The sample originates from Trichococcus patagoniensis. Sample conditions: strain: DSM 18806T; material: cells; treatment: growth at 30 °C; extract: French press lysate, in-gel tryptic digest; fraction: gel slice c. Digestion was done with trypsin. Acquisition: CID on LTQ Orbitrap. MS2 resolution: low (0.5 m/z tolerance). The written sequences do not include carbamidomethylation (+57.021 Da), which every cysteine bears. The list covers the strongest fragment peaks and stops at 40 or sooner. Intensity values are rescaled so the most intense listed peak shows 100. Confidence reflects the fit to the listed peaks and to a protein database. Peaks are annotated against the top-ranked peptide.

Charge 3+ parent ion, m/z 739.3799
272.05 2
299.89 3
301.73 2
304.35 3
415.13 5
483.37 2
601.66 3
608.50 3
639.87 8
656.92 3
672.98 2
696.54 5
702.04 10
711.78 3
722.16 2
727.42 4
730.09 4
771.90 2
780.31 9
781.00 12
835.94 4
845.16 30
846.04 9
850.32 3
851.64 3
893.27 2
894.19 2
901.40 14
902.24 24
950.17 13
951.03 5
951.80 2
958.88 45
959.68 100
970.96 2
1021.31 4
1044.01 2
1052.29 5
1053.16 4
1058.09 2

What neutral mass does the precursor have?
From (m/z − 1.00728) × 3 we get 2215.118 Da.

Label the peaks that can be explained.
* 722.16 = y5+
* 850.32 = y6+ +K
* 608.50 = y9++ +HLD
* 672.98 = y10++ +E
* 780.31 = y12++ +TN
* 845.16 = y13++ +E
* 901.40 = y14++ +I
* 958.88 = y15++ +D
* 702.04 = y16+++ +W
* 299.89 = b2+ +LW
* 415.13 = b3+ +D
* 1021.31 = b16++
* 272.05 = a2+
* 950.17 = y15-H2O++ or y15-NH3++

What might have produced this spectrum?
LWDIETNEHLDKDIYRR
Estimated confidence: 99%
Next best: none close

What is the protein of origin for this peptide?
Phosphoribosylaminoimidazole-succinocarboxamide synthase (purC, A0A2T5IIL1), residues 201 to 217.

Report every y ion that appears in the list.
y5, y6, y9, y10, y12, y13, y14, y15 and y16.